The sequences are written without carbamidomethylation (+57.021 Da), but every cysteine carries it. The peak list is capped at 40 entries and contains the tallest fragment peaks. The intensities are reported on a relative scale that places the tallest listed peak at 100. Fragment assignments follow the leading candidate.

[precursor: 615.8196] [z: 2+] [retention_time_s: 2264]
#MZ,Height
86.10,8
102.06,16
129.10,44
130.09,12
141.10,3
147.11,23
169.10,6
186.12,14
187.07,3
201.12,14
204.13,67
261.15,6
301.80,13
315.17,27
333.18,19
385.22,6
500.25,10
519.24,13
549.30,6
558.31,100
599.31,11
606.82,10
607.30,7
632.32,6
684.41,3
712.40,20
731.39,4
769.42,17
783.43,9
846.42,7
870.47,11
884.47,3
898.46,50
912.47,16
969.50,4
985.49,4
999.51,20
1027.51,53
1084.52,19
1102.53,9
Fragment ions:
ion	m/z
y10²⁺	558.31
y2	204.13
b9	1027.51
b8	898.46
y1-H2O	129.10
y3-H2O	315.17
y1	147.11
b6	712.40
a9	999.51
b10	1084.52
y3	333.18
b7	769.42
imm. E	102.06
a2	201.12
y2-H2O	186.12
y5	519.24
y1-NH3	130.09
b5	599.31
a8	870.47
b4	500.25
prec-H2O²⁺	606.82
imm. L/I	86.10
y8	846.42
prec-NH3²⁺	607.30
y10-H2O²⁺	549.30
b3	385.22
y6	632.32
y7	731.39
y9-NH3	985.49
internal GE	187.07
a6	684.41
Putative peptide: DIRDVLGEEGK
Estimated probability: 0.99
PTMs: none | Mass error: -0.4 ppm | Share of listed intensity explained: 90% | Backbone bonds with an ion: 9 of 10 | Protein match: Pyruvate kinase (SMACR_04927, A0A8S8ZME6) | Organism: Sordaria macrospora | Order not shown by the fragments: I2-R3

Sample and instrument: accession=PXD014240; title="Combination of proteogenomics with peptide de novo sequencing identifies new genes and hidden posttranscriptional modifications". Sample source (organism): Sordaria macrospora. Sample details: strain: R19027 (wild type); genotype: wild type; genome: PRJNA391581; material: mycelium; time: 7 days; medium: BMM liquid medium; method: trypsin digestion, pH 8. The proteins were cleaved with trypsin.